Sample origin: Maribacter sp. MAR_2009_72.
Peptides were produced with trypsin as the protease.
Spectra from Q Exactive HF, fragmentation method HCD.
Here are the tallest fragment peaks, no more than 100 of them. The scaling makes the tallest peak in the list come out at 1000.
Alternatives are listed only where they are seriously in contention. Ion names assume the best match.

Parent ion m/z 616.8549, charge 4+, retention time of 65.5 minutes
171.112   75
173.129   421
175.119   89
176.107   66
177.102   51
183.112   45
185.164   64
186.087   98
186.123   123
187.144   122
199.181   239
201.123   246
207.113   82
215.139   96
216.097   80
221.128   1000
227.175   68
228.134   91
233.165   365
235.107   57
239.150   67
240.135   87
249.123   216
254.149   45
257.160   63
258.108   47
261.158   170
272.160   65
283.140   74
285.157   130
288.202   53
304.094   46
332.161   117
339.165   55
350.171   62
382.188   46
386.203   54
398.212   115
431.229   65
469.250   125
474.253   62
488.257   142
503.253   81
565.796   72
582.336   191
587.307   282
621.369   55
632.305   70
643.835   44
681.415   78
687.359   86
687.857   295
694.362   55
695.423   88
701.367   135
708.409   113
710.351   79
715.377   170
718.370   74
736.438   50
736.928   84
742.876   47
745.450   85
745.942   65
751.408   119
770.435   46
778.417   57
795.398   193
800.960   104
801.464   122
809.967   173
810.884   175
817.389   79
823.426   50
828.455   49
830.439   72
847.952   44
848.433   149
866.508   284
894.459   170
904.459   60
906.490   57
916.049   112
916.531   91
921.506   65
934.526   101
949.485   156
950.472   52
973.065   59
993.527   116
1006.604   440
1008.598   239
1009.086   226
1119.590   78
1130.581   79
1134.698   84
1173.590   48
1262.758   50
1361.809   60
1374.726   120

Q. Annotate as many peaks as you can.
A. y2 +NK (261.158); y3 +H (398.212); y4 +A (469.250); y5 +L (582.336); y6 +I (695.423); y9 +PTL (1006.604); y10 +K (1134.698); y11 +Q (1262.758); y12²⁺ +V (681.415); y13²⁺ +Q (745.450); y14²⁺ +E (809.967); y15²⁺ +I (866.508); y16²⁺ +V (916.049); y17²⁺ +N (973.065); b2 +TF (249.123); b3 +T (350.171); y13-H2O²⁺ (736.438); y13-NH3²⁺ (736.928); y14-H2O²⁺ (800.960); y14-NH3²⁺ (801.464); b3-H2O (332.161); b4-H2O (431.229); b7-H2O (715.377); b8-H2O (828.455); a2 (221.128); TVA-H2O internal (254.149); TVA internal (272.160); VAN internal (285.157); TVAN internal (386.203)

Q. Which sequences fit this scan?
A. TFTVANVIEQVQKPTLILAHNK
Confidence: 0.99
Could also be: none close

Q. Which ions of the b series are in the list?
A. b2 and b3.

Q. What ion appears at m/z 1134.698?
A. That's y10 at m/z 1134.698, in other words the last 10 residues (KPTLILAHNK), charge 1+.

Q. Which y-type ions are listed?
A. y2, y3, y4, y5, y6, y9, y10, y11, y12, y13, y14, y15, y16 and y17.